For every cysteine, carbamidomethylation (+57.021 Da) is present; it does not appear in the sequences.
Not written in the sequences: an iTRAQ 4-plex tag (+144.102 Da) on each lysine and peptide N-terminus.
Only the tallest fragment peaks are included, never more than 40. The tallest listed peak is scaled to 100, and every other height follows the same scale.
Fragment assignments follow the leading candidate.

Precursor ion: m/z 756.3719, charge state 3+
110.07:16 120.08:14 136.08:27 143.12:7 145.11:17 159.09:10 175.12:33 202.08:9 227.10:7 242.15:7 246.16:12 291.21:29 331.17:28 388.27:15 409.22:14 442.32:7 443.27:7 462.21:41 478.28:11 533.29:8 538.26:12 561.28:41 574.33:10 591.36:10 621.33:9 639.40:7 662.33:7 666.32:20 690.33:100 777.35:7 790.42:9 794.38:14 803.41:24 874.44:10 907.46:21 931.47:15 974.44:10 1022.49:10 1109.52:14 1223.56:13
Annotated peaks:
- y1 +R, 175.12
- y2 +A, 246.16
- y3 +Y, 409.22
- y4 +E, 538.26
- y5 +Q, 666.32
- y6 +Q, 794.38
- y7 +L, 907.46
- y8 +D, 1022.49
- y9 +S, 1109.52
- y10 +N, 1223.56
- b2 +AD, 331.17
- b3 +M, 462.21
- b4 +V, 561.28
- b5 +E, 690.33
- b6 +I, 803.41
- b7 +A, 874.44
- b8 +G, 931.47
- y6-NH3, 777.35
- a4, 533.29
- a5, 662.33
- int(NS), 202.08
- int(LQ), 242.15
- Imm-Y, 136.08
- intact tag, 145.11
Candidate peptides:
  ADMVEIAGLNSDLQQEYAR	very strong, 99%
Theoretical neutral mass: 2266.1021 Da | Precursor mass error: -3.6 ppm | Explained intensity: 74% | Cleavages seen: 17 of 18 | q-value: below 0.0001 | From protein: Cilia- and flagella-associated protein 57 (Cfap57, Q9D180) | Protein positions: 1084-1102 | Protein's organism: Mus musculus | Observed mass: 2266.094 Da | Order not shown by the fragments: A1-D2

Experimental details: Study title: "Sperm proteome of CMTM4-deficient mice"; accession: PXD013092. The analysed material came from Mus musculus. The sample: material: sperm; itraq mix: Cmtm4 knockout and wild type. Protease: trypsin. Instrument: Q Exactive.